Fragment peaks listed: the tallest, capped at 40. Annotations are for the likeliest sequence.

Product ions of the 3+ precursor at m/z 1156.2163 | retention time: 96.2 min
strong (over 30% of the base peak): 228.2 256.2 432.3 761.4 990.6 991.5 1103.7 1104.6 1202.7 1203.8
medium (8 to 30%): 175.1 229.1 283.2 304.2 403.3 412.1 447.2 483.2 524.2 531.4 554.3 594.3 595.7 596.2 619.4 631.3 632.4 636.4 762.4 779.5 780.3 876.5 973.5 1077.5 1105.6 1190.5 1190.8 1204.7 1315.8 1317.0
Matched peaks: y1 (175.1) | y2 (304.2) | y3 (432.3) | y4 (531.4) | y5 (632.4) | y6 (761.4) | y8 (990.6) | y10 (1202.7) | y11 (1315.8) | b2 (256.2) | b3 (403.3) | b5 (619.4) | b6 (779.5) | b10 (1190.8) | y8-NH3 (973.5) | a2 (228.2) | y7 or b7 (876.5) | y9 or y19++ (1103.7) | y6 M+1 (762.4) | y8 M+1 (991.5)
Potential peptides:
- (cam)-VVFTDC(cam)PGQEAALLTDDDFIVLNDETVQER (confidence 0.60)

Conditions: The protein sample was treated with trypsin for digestion. Fragmentation technique: HCD. MS2 resolution: low (0.5 m/z tolerance).